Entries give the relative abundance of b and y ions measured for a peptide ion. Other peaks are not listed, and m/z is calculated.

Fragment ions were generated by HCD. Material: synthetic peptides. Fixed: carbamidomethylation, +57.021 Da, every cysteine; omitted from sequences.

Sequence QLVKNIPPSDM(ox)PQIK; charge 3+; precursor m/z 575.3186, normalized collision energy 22
147.113	3	y1
242.150	5	b2
397.250	13	b7²⁺
485.308	5	y4
514.758	100	y9²⁺
583.356	3	b5
696.440	26	b6
741.903	8	y13²⁺
834.403	10	y7
931.455	46	y8
1028.508	8	y9

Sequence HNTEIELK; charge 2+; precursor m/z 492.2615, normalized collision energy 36
147.113	95	y1
252.109	100	b2
260.197	67	y2
353.157	19	b3
389.239	15	y3
482.199	82	b4
502.324	13	y4
595.283	55	b5
631.366	6	y5
724.326	57	b6
732.414	15	y6
837.410	3	b7
846.457	22	y7

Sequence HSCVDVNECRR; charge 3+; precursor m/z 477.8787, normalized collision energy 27
175.119	3	y1
225.098	14	b2
246.129	9	y3²⁺
300.116	1	b5²⁺
385.129	1	b3
417.206	60	y6²⁺
474.719	3	y7²⁺
484.197	2	b4
524.254	4	y8²⁺
599.224	18	b5
604.269	36	y9²⁺
629.259	3	b10²⁺
647.785	100	y10²⁺
698.293	1	b6
941.378	1	b8

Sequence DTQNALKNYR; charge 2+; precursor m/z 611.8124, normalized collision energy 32
175.119	22	y1
217.082	25	b2
338.182	23	y2
345.140	11	b3
347.206	2	y5²⁺
382.724	6	y6²⁺
439.746	25	y7²⁺
452.225	68	y3
459.183	20	b4
503.775	35	y8²⁺
530.221	38	b5
554.299	55	y9²⁺
580.320	83	y4
643.305	3	b6
693.404	83	y5
764.441	72	y6
878.484	100	y7
885.442	3	b8
1006.543	25	y8
1048.506	1	b9